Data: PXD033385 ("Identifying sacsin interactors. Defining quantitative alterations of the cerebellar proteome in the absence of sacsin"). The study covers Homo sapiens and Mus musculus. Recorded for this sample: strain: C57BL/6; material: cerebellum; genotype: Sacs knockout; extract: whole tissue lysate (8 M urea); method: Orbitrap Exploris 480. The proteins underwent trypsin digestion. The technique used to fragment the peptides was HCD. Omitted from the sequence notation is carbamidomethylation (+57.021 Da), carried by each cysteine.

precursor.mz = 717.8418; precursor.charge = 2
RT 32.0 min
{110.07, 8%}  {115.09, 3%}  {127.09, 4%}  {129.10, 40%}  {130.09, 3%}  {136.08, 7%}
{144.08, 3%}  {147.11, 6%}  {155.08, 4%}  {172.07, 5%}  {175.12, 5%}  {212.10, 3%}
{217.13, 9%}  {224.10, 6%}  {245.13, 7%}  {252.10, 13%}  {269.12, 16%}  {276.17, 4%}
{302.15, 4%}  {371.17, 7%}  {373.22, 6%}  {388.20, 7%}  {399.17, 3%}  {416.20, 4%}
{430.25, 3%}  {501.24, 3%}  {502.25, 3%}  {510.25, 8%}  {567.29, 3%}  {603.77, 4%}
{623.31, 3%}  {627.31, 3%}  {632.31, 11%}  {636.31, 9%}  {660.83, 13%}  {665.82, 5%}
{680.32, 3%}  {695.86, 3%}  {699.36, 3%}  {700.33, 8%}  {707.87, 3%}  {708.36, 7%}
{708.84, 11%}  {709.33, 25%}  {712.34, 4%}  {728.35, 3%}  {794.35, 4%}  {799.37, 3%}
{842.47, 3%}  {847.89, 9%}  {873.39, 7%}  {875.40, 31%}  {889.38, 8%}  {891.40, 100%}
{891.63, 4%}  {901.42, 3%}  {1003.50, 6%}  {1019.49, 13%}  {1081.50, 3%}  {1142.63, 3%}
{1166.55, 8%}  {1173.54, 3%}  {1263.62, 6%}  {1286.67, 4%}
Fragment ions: nothing assigned
First choice: unknown
Neutral mass: 1433.669 Da